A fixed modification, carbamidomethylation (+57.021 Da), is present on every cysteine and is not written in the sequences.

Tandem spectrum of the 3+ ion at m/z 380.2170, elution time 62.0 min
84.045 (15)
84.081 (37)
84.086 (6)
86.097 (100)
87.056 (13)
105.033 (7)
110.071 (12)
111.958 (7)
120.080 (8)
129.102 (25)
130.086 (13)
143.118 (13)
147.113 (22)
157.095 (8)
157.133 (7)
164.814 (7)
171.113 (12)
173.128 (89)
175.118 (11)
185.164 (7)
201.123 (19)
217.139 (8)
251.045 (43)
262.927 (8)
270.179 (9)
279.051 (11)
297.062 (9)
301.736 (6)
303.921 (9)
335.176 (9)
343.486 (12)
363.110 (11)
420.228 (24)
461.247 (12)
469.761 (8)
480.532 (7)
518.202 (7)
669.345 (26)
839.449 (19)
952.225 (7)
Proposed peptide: SLVGIAHAGWK
Est. probability: 99%
Mods: none | Chemical formula: C53H83N15O13 | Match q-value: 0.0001 | Protein's organism: Bacillus atrophaeus | Precursor neutral mass: 1137.629 Da | Order taken from the database: S1-L2, G4-I5, A6-H7, A8-W10
Explained peaks: 147.11 y1 | 461.25 y4 | 669.35 y6 | 335.18 y6++ | 839.45 y8 | 420.23 y8++ | 469.76 y9++ | 201.12 b2 | 129.10 y1-H2O | 130.09 y1-NH3 | 173.13 a2 | 143.12 internal-GI-CO | 157.10 internal-VG | 171.11 internal-GI | 270.18 internal-LVG | 84.08 immonium K-NH3 | 86.10 immonium L/I | 110.07 immonium H

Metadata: Sample from Bacillus atrophaeus ATCC 9372. Conditions of this sample: strain: ATCC 9372; material: spores; extract: SDS-PAGE single band, trypsin digest. The enzyme used for digestion was trypsin. Acquired on Q Exactive HF.